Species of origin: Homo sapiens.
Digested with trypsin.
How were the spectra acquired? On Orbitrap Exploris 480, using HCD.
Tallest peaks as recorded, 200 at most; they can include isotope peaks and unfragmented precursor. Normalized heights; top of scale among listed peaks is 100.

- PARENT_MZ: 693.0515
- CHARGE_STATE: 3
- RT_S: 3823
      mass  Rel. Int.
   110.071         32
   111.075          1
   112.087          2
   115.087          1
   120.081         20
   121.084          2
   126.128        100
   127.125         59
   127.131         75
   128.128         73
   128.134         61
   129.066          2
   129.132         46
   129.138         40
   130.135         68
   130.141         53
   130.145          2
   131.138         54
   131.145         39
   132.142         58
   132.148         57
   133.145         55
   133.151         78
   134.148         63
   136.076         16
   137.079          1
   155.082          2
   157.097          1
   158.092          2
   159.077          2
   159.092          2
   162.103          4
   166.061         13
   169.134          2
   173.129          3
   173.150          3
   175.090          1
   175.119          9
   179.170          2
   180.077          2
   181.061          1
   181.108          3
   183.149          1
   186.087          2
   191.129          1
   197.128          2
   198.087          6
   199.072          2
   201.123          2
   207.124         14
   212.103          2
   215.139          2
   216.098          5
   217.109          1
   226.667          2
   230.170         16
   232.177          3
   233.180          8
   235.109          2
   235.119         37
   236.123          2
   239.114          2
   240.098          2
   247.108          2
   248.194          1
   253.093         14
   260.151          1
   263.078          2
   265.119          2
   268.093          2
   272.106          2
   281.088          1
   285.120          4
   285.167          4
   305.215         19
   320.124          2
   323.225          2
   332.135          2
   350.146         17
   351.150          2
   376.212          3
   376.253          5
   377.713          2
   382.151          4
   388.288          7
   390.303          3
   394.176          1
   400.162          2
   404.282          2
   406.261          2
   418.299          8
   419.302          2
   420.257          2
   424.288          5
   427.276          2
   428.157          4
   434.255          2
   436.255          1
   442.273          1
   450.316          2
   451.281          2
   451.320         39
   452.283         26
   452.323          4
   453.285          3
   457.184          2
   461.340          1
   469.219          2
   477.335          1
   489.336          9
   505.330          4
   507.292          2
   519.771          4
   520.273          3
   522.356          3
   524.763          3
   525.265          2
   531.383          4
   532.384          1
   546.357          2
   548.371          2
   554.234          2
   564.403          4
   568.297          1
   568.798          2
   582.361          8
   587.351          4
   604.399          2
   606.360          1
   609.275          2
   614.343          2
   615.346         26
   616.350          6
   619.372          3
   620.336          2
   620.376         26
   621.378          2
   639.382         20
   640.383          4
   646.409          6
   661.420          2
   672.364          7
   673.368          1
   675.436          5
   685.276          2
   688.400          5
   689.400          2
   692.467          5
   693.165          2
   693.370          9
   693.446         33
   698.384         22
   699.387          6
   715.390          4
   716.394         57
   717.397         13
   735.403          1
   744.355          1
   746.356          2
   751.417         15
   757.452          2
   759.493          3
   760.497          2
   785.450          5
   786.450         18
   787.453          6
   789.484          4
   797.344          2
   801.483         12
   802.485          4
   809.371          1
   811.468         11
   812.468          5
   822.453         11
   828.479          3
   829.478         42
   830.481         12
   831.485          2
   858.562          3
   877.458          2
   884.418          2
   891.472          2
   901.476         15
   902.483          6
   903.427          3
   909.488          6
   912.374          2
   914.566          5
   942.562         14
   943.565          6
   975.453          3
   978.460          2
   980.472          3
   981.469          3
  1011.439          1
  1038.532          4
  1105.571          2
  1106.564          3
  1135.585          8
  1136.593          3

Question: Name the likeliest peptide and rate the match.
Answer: [+304.2071]-FYTLIPHDFGMK[+304.2071], 0.99

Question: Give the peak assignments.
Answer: 126.128 = reporter ion | 133.151 = reporter ion | 127.131 = reporter ion | 128.128 = reporter ion | 130.135 = reporter ion | 134.148 = reporter ion | 128.134 = reporter ion | 127.125 = reporter ion | 132.142 = reporter ion | 716.394 = b3 | 132.148 = reporter ion | 133.145 = reporter ion | 131.138 = reporter ion | 130.141 = reporter ion | 129.132 = reporter ion | 829.478 = b4 | 129.138 = reporter ion | 131.145 = reporter ion | 451.320 = y1 | 235.119 = internal PH | 110.071 = H immonium | 452.283 = b1 | 615.346 = b2 | 698.384 = b3-H2O | 639.382 = y3 | 120.081 = F immonium | 305.215 = tag ion | 786.450 = y4 | 350.146 = internal PHD | 136.076 = Y immonium | 901.476 = y5 | 253.093 = internal HD | 942.562 = b5 | 207.124 = internal PH-CO | 717.397 = b3 isotope | 830.481 = b4 isotope | 801.483 = a4 | 811.468 = b4-H2O | 1135.585 = y7 | 582.361 = y2 | 787.453 = y4 isotope | 943.565 = b5 isotope | 699.387 = b3-H2O isotope | 616.350 = b2 isotope | 902.483 = y5 isotope | 812.468 = b4-H2O isotope | 424.288 = a1 | 688.400 = a3 | 914.566 = a5 | 802.485 = a4 isotope | 640.383 = y3 isotope | 1038.532 = y6 | 452.323 = y1 isotope | 587.351 = a2 | 519.771 = y6++ | 1136.593 = y7 isotope | 520.273 = y6++ isotope | 453.285 = b1 isotope | 554.234 = internal PHDFG | 400.162 = internal HDF | 215.139 = internal TL | 685.276 = internal PHDFGM | 236.123 = internal PH isotope | 197.128 = internal TL-H2O | 831.485 = b4 2nd isotope | 130.145 = reporter ion | 265.119 = internal YT | 320.124 = internal DFG | 457.184 = internal HDFG | 351.150 = internal PHD isotope | 121.084 = F immonium isotope | 247.108 = internal YT-H2O | 689.400 = a3 isotope | 568.798 = y7++ isotope | 111.075 = H immonium isotope | 568.297 = y7++ | 137.079 = Y immonium isotope

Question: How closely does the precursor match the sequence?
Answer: The calculated m/z equals 693.0527; accordingly, the error equals -1.8 ppm.

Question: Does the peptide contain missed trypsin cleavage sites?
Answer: Count: 0.

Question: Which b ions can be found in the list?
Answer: b1, b2, b3, b4 and b5.

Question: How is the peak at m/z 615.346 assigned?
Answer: m/z 615.346: b2, the first 2 residues (FY), charge 1+.